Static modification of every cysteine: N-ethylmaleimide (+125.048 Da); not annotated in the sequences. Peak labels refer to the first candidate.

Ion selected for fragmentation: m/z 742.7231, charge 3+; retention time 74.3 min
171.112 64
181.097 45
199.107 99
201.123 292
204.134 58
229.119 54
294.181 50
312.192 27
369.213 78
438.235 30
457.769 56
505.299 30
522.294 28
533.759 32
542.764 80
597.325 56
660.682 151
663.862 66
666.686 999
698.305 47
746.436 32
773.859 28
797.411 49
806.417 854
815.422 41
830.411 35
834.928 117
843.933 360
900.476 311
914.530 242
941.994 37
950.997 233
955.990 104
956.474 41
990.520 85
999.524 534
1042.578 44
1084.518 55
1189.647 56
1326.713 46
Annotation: 204.13 -> y2 +GK, 505.30 -> y5 +TTV, 746.44 -> y7 +QL, 914.53 -> y9 +PA, 457.77 -> y9(2+), 1042.58 -> y10 +Q, 1189.65 -> y11 +F, 1326.71 -> y12 +H, 663.86 -> y12(2+), 815.42 -> y14(2+) +W[+15.9949]T, 843.93 -> y15(2+) +G, 900.48 -> y16(2+) +L, 951.00 -> y17(2+) +T, 999.52 -> y18(2+) +P, 666.69 -> y18(3+), 229.12 -> b2 +DL, 597.33 -> b6, 806.42 -> y14-H2O(2+), 834.93 -> y15-H2O(2+), 941.99 -> y17-H2O(2+), 990.52 -> y18-H2O(2+), 522.29 -> b5-H2O, 201.12 -> a2, 171.11 -> LG internal, 181.10 -> PT-H2O internal, 199.11 -> PT internal, 294.18 -> LPT-H2O internal, 312.19 -> LPT internal, 369.21 -> PTLG internal
Match: DLPTLGW[+15.9949]THFQPAQLTTVGK
Assignment confidence: moderate, 75%
Neutral mass: 2225.147 Da

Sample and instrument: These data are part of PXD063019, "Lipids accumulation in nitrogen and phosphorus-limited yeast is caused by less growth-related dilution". Species listed for the study: Yarrowia lipolytica and Rhodotorula toruloides. Sample details: strain: IFO0880; material: cells; method: label-free data-dependent acquisition, Orbitrap Fusion Lumos. Enzymatic digestion was performed using trypsin. Which fragmentation method? HCD.